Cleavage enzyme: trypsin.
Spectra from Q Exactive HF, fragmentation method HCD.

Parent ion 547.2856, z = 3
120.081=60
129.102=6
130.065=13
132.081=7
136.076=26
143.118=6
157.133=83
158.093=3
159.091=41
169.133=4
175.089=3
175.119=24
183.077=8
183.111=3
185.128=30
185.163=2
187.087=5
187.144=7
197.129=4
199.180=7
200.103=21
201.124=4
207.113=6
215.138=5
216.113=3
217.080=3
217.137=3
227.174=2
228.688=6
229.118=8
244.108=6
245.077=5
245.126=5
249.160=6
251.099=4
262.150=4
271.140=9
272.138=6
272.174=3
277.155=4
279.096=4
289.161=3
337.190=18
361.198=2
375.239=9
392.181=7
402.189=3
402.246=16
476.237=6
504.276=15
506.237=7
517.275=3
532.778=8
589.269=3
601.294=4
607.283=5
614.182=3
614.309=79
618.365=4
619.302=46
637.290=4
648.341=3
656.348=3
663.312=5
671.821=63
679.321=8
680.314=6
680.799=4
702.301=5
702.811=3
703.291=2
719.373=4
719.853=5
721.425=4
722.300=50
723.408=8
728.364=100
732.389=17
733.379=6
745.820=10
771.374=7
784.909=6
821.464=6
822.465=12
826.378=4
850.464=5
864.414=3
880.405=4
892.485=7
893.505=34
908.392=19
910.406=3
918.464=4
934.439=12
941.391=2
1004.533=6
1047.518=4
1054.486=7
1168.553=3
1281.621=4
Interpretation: ALLDYLYDRDINR
Estimated probability: 0.99
Chemical formula: C73H114N20O23
Calculated mass: 1638.8366 Da
Precursor error: -1.0 ppm
Intensity explained: 48%
Backbone bonds with an ion: 11 of 12
Ion assignments:
| m/z | ion |
|---|---|
| 136.076 | immonium Y |
| 157.133 | a2+ |
| 158.093 | y1-NH3+ |
| 175.119 | y1+ |
| 185.128 | b2+ |
| 199.180 | internal LL-CO |
| 201.124 | internal LD-CO |
| 227.174 | internal LL |
| 229.118 | internal LD |
| 249.160 | internal YL-CO |
| 272.138 | y2-NH3+ |
| 277.155 | internal YL |
| 279.096 | internal DY |
| 289.161 | y2+ |
| 337.190 | y5++ |
| 392.181 | internal LDY |
| 402.246 | y3+ |
| 476.237 | y7++ |
| 517.275 | y4+ |
| 532.778 | y8++ |
| 614.309 | y9++ |
| 656.348 | y5-NH3+ |
| 663.312 | y10-NH3++ |
| 671.821 | y10++ |
| 719.853 | y11-NH3++ |
| 728.364 | y11++ |
| 771.374 | y6-NH3+ |
| 784.909 | y12++ |
| 934.439 | y7-NH3+ |
| 1047.518 | y8-NH3+ |